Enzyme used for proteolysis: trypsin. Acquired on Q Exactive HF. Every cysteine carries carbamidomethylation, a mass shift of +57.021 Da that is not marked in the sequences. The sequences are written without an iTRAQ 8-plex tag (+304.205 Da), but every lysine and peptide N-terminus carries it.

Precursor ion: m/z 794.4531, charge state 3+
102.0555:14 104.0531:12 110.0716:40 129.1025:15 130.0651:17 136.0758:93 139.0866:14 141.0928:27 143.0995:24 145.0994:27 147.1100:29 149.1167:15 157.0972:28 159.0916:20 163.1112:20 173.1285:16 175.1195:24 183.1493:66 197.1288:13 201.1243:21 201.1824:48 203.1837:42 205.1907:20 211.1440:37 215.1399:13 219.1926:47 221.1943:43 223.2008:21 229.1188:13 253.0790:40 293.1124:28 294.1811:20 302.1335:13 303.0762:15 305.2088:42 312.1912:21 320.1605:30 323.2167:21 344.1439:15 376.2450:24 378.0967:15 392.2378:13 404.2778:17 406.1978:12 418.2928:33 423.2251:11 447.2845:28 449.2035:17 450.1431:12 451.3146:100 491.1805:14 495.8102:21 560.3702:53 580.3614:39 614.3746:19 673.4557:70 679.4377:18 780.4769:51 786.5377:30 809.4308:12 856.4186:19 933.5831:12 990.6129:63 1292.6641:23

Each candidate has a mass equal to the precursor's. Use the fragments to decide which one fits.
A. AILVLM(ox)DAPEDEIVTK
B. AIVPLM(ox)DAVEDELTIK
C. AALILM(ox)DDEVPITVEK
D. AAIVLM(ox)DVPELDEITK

AALILM(ox)DDEVPITVEK, listed as C.

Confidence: 99%
Labelled peaks:
ion	m/z
y(1)	451.3146
y(2)	580.3614
y(4)	780.4769
y(6)	990.6129
y(6)(2+)	495.8102
b(1)	376.2450
b(2)	447.2845
b(3)	560.3702
b(4)	673.4557
b(5)	786.5377
b(6)	933.5831
b(9)	1292.6641
PIT-H2O internal	294.1811
PIT internal	312.1912
DEV internal	344.1439
M(ox)DD internal	378.0967
LM(ox)DD internal	491.1805
immonium E	102.0555
immonium M	104.0531